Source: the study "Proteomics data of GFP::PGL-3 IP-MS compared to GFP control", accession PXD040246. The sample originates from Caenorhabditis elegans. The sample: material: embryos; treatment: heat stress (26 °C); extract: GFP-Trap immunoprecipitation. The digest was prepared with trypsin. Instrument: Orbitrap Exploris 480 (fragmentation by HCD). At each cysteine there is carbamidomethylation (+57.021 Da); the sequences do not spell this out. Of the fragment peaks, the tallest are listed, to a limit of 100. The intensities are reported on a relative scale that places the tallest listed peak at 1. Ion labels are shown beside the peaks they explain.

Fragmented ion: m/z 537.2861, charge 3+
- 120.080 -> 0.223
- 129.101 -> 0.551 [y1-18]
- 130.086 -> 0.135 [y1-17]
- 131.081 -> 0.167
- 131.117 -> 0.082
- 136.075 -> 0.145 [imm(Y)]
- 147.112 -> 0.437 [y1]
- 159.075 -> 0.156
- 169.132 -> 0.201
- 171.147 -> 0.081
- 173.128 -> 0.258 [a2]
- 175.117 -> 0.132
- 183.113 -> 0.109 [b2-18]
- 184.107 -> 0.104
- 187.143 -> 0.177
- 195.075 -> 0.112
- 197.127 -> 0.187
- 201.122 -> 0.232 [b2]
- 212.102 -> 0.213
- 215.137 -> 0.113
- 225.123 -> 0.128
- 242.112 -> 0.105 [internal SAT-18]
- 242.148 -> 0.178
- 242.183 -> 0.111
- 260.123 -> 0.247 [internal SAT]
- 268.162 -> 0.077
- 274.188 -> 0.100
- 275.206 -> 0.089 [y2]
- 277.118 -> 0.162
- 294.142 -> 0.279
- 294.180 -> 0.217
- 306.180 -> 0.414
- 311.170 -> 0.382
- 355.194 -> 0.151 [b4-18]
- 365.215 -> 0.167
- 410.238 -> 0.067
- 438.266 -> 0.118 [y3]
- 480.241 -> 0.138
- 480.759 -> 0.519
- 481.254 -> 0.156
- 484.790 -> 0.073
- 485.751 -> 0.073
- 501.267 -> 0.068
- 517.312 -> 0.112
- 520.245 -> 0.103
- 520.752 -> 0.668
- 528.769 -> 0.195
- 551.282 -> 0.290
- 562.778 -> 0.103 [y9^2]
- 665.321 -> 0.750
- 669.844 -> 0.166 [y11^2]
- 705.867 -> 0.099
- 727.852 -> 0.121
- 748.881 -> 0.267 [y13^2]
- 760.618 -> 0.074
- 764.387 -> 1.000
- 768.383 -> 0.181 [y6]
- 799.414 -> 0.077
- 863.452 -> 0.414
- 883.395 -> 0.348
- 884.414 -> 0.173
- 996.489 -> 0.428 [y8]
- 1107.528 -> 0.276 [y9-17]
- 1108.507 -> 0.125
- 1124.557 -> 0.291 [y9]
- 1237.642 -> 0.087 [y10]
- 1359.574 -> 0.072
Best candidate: ISATLQLDNTDYKK, firm
PTMs: none
Elemental formula: C70H116N18O25
Monoisotopic mass: 1608.8359 Da
Precursor mass error: +0.4 ppm
Share of listed intensity explained: 31%
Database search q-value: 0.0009
From protein: glutamate--tRNA ligase (ears-1, Q23315)
Position in protein: 587-600
Protein's organism: Caenorhabditis elegans
Measured neutral mass: 1608.836 Da